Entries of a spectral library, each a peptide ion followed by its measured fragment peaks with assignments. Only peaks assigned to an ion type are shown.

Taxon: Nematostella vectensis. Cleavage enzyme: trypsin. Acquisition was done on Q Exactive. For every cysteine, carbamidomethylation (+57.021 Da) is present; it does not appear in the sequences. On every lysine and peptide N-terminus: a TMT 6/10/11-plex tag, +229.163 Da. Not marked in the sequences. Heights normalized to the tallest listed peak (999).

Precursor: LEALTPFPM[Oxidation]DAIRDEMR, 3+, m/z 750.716
102.054 73 Imm-E
112.086 136 Imm-R-NH3
120.079 323 Imm-F
158.090 122 y1-NH3
175.117 849 y1
217.131 149 int PF-CO
230.167 999 cleaved tag
245.125 72 int PF
306.155 886 y2
315.255 224 a1
343.250 365 b1
435.196 331 y3
472.291 436 b2
543.327 443 b3
550.222 90 y4
656.410 387 b4
739.445 337 b5-H2O
757.455 527 b5
873.409 66 y7-NH3
890.441 637 y7
1001.575 141 b7
1185.549 172 y10-CH4SO
1714.829 94 y15-CH4SO
1751.934 113 b14-CH4SO
1843.869 86 y16-CH4SO
1880.967 132 b15-CH4SO
Confidence: 99%

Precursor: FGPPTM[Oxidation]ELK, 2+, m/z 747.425
230.169 999 cleaved tag
349.242 399 a1
376.274 348 y1
377.237 398 b1
406.264 53 a2
434.258 389 b2
489.358 194 y2
503.316 56 a3
618.400 111 y3
701.432 110 y4-CH4SO
729.410 64 b5
802.483 50 y5-CH4SO
812.446 36 b6-CH4SO
899.536 172 y6-CH4SO
941.488 120 b7-CH4SO
963.534 37 y6
996.589 404 y7-CH4SO
1053.610 327 y8-CH4SO
1054.571 65 b8-CH4SO
1060.588 116 y7
1117.606 53 y8
Confidence: 99%

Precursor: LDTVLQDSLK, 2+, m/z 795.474
101.070 24 Imm-Q
230.167 999 cleaved tag
315.256 84 a1
343.250 171 b1
376.271 230 y1
458.276 191 b2
489.355 49 y2
559.322 116 b3
576.384 204 y3
630.398 29 a4
658.389 110 b4
691.411 57 y4
771.474 77 b5
819.467 54 y5
899.526 45 b6
932.549 95 y6
1014.556 129 b7
1031.614 31 y7
1101.584 41 b8
1132.665 69 y8
1214.664 22 b9
1247.688 62 y9
Confidence: 99%